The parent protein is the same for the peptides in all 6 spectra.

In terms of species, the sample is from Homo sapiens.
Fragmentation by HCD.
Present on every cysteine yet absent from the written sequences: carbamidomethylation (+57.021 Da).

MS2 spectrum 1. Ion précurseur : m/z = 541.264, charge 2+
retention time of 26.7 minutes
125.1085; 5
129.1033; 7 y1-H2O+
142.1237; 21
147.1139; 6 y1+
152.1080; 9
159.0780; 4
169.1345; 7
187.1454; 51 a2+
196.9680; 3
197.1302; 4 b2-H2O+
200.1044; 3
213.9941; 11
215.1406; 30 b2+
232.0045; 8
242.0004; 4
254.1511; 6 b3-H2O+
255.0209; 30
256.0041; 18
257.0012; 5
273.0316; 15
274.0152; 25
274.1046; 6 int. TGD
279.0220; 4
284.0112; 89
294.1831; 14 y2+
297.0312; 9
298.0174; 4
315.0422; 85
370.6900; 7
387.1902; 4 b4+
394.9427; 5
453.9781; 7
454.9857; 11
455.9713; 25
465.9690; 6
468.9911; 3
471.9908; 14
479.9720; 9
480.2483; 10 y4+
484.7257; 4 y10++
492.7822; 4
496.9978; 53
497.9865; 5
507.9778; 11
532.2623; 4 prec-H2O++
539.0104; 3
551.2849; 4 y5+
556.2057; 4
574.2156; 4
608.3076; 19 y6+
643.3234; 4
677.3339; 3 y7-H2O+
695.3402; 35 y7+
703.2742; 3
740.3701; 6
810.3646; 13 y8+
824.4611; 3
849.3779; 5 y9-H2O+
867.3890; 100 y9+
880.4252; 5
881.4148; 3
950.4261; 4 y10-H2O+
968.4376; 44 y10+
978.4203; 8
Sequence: LTGDSGAGEFK
Posterior probability: 99%
Runners-up: n/a

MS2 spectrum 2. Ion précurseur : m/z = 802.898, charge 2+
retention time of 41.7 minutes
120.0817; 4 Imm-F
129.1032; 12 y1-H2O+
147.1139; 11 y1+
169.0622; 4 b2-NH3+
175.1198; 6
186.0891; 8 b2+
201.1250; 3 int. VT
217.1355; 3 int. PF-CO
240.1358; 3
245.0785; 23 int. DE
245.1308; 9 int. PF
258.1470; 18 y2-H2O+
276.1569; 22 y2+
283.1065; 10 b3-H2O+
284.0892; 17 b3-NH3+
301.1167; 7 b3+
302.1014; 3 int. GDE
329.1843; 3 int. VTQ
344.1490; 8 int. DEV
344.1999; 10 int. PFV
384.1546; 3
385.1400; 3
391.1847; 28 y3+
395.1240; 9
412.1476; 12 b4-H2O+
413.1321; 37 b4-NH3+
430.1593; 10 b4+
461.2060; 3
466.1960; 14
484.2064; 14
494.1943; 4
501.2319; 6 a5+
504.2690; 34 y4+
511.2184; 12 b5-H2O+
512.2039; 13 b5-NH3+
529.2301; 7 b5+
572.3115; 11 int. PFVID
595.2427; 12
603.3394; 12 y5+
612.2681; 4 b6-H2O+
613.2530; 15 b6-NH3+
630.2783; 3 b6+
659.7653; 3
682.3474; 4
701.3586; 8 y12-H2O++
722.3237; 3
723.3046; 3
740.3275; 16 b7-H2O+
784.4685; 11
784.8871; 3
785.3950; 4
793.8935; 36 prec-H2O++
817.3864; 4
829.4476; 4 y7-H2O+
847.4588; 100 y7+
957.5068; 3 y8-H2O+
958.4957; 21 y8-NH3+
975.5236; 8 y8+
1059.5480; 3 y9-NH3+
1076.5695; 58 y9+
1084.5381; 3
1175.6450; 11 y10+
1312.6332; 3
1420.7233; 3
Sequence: QGDEVTQPFVIDEK
Posterior probability: 99%
Runners-up: n/a

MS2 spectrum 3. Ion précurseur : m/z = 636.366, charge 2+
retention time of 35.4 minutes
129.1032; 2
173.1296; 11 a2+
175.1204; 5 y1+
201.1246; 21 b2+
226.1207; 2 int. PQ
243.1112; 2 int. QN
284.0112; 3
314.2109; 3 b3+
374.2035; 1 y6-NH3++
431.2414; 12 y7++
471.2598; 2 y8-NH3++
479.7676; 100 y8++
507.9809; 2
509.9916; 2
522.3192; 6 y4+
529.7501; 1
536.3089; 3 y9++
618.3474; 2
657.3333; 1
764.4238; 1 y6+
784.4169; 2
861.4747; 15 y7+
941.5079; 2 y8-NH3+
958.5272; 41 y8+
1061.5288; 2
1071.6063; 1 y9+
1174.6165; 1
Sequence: SLLPPQNPHLR
Posterior probability: 99%
Runners-up: n/a

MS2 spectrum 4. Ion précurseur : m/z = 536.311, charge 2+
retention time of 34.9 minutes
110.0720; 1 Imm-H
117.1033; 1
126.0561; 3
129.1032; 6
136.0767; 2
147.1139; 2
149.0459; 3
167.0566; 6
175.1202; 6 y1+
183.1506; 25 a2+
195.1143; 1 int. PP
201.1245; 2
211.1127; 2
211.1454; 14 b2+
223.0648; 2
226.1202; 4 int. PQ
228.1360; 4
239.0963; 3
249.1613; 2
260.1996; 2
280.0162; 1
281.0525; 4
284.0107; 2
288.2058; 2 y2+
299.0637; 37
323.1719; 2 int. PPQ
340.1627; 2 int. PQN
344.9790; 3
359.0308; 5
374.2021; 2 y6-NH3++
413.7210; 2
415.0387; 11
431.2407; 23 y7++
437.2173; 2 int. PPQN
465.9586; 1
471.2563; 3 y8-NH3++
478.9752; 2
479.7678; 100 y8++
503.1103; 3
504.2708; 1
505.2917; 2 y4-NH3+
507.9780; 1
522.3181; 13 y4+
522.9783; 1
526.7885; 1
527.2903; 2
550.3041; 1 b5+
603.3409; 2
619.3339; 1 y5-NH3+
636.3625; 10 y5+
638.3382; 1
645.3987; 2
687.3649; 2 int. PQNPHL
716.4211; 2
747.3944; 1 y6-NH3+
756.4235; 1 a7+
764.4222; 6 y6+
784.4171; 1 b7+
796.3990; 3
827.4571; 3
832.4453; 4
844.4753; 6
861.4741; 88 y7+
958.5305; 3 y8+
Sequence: LPPQNPHLR
Posterior probability: 99%
Runners-up: n/a

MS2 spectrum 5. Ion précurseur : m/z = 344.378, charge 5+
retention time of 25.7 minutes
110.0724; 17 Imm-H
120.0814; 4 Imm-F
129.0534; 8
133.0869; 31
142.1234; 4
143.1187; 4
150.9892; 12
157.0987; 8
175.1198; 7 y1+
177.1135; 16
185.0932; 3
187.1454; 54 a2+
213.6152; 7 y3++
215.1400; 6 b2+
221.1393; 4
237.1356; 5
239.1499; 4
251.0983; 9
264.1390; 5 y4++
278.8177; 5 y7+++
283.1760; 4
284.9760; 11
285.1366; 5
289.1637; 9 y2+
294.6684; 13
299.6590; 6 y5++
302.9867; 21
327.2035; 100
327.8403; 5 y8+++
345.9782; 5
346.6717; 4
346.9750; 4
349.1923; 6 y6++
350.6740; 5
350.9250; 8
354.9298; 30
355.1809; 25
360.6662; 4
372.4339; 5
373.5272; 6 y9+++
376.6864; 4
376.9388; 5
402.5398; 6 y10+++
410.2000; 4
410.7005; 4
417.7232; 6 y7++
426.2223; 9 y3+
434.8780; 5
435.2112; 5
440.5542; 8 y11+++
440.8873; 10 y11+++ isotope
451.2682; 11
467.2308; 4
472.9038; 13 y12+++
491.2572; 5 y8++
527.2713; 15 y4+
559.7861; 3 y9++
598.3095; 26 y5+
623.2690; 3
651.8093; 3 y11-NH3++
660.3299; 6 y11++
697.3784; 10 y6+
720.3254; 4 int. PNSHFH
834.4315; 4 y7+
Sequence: TISPNSHFHVATHNR
Posterior probability: 99%
Runners-up: n/a

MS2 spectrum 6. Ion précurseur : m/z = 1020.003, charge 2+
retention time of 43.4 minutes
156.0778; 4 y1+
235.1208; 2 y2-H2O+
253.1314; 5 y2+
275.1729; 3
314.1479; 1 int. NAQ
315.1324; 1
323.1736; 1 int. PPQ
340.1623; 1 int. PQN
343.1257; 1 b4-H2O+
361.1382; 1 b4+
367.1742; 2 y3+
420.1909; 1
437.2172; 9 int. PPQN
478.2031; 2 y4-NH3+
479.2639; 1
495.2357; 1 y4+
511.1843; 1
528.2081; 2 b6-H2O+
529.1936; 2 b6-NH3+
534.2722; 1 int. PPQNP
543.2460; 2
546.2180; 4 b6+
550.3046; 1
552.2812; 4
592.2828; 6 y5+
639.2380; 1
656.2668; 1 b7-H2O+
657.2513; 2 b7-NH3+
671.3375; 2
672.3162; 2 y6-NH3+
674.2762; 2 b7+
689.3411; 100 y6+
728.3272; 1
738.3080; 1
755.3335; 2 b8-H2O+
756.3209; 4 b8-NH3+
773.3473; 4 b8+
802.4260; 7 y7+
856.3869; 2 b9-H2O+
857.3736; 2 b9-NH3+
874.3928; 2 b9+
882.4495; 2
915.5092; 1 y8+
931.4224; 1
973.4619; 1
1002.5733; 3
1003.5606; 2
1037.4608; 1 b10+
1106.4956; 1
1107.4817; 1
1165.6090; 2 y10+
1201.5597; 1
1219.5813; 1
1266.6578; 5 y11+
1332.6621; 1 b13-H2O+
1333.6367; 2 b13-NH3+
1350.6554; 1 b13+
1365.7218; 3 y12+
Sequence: DSGTNAQVTYSLLPPQNPH
Posterior probability: 99%
Runners-up: n/a

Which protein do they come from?
Protocadherin beta-5 (PCDHB5, Q9Y5E4).

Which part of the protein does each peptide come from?
TISPNSHFHVATHNR (171-185), QGDEVTQPFVIDEK (283-296), DSGTNAQVTYSLLPPQNPH (478-496), SLLPPQNPHLR (488-498), LPPQNPHLR (490-498), LTGDSGAGEFK (754-764).

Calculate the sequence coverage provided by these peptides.
That is 61 of 795 residues, so 8%.